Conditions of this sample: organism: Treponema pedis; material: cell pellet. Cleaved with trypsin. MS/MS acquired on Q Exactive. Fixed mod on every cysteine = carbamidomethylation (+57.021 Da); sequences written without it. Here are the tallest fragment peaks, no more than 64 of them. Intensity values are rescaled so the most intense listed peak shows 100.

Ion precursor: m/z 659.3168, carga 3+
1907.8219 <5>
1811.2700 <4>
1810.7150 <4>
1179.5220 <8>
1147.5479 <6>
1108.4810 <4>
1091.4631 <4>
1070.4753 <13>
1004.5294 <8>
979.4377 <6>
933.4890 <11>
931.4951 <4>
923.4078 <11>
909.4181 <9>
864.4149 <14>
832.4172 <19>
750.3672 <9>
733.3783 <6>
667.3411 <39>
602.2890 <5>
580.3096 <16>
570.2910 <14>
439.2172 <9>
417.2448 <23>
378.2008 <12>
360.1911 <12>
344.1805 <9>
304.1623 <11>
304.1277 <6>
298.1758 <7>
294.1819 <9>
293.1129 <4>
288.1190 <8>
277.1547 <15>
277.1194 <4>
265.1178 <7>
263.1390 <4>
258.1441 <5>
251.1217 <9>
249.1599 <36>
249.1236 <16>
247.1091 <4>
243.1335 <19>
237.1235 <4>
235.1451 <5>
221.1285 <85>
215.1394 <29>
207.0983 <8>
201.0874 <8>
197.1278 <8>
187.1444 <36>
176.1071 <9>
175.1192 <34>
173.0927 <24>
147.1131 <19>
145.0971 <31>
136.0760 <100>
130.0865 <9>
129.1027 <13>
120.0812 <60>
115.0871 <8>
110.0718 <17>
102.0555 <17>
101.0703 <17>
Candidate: IYTIEIAEDNM(ox)SYLER
Match probability: 99%
Molecular formula: C86H134N20O31S; Matched intensity: 37%; Bonds covered: 8 of 15; Source protein: ABC transporter substrate-binding protein (TPE_1665, S5ZNJ6)
Assignments:
* 102.0555 = imm E
* 136.0760 = imm Y
* 175.1192 = y1
* 249.1599 = a2
* 277.1547 = b2
* 304.1623 = y2
* 344.1805 = int(TIE)
* 360.1911 = b3-H2O
* 378.2008 = b3
* 417.2448 = y3
* 580.3096 = y4
* 667.3411 = y5
* 864.4149 = y7-CH4SO
* 923.4078 = y15-NH3++
* 933.4890 = b8
* 1179.5220 = y10-CH4SO